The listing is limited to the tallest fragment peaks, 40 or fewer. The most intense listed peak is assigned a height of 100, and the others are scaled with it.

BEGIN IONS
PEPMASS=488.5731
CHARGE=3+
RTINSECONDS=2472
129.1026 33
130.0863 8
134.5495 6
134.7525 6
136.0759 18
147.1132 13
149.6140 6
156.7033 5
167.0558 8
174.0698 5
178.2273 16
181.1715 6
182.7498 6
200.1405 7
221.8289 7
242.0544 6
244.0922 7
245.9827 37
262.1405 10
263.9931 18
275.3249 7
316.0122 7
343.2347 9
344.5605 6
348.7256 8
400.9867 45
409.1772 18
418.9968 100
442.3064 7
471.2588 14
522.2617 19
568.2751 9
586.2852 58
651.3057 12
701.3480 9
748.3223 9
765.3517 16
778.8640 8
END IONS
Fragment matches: y1 +K (147.1132), y2 +D (262.1405), y3 +M(ox) (409.1772), y4 +L (522.2617), y5 +E (651.3057), y6 +N (765.3517), b4 (471.2588), b5 +D (586.2852), y1-18 (129.1026), y1-17 (130.0863), y6-64 (701.3480), y6-17 (748.3223), b5-18 (568.2751)
Proposed peptide: KLNDDINELM(ox)DK
Match probability: 99%
PTMs: oxidation on M10 | Elemental formula: C60H102N16O24S | Calculated mass: 1462.6974 Da | Backbone bonds with an ion: 8 of 11 | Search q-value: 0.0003 | Protein's organism: Plasmodium berghei | Measured neutral mass: 1462.697 Da | Order not fixed by the main ion series: K1-D4

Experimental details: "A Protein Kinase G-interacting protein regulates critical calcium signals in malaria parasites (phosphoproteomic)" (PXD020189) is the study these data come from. Taxon: Plasmodium berghei ANKA. Digest: trypsin. Spectra were acquired on Orbitrap Fusion Lumos.